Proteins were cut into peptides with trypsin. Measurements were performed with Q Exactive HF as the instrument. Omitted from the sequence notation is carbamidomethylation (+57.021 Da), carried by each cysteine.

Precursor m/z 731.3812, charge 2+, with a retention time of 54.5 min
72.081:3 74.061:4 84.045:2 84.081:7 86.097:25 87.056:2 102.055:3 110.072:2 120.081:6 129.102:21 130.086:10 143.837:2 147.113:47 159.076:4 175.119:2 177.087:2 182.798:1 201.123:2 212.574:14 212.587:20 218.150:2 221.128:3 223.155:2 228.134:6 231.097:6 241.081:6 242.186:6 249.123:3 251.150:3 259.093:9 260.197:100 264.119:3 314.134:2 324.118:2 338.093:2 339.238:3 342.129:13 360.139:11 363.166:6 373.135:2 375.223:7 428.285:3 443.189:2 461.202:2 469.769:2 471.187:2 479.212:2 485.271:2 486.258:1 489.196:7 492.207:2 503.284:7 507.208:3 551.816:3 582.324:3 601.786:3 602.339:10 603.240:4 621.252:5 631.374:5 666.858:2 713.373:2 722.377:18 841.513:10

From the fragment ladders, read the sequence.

The neutral mass is 1460.748 Da for the 2+ precursor at m/z 731.3812.

Stepping through the y ions from the C-terminus, beginning from water plus a proton (19.018):
y1 147.113: +128.095 = K
y2 260.197: +113.084 = L/I
y3 375.223: +115.026 = D
y4 503.284: +128.061 = Q
y5 631.374: +128.090 = K
y7 841.513: +210.139 = a gap consistent with L/I + P
From: last y ion; to: whole peptide (MH+); difference: 620.24 = a stretch that the mass alone does not identify

Beginning at a proton (1.007), read the b ions from the N-terminus:
b2 259.093: +258.086 = tentatively E + E
b3 360.139: +101.046 = T
b4 507.208: +147.069 = F
b5 621.252: +114.044 = N

Together the steps give <gap 258.086>TFN<gap 210.139>KQDLK, with each open stretch written as its mass. L is written for L/I.

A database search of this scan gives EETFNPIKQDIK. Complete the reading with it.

Gap 258.086 -> EE (258.085)
Gap 210.139 -> PI (210.137)
Its calculated mass is 1460.751 Da, and the precursor gives 1460.748.

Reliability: 99%
Ions assigned: 147.113 is y1; 260.197 is y2; 375.223 is y3; 503.284 is y4; 631.374 is y5; 841.513 is y7; 551.816 is y9 2+; 602.339 is y10 2+; 666.858 is y11 2+; 259.093 is b2; 360.139 is b3; 507.208 is b4; 621.252 is b5; 601.786 is b10 2+; 129.102 is y1-H2O; 130.086 is y1-NH3; 242.186 is y2-H2O; 485.271 is y4-H2O; 486.258 is y4-NH3; 469.769 is y8-NH3 2+; 241.081 is b2-H2O; 342.129 is b3-H2O; 489.196 is b4-H2O; 603.240 is b5-H2O; 102.055 is a1; 231.097 is a2; 479.212 is a4; 722.377 is precursor-H2O 2+; 221.128 is internal-TF-CO; 249.123 is internal-TF; 339.238 is internal-PIK; 363.166 is internal-TFN; 492.207 is internal-ETFN; 582.324 is internal-PIKQD; 74.061 is imm T; 84.045 is imm E-H2O; 84.081 is imm K-NH3; 86.097 is imm L/I; 87.056 is imm N; 120.081 is imm F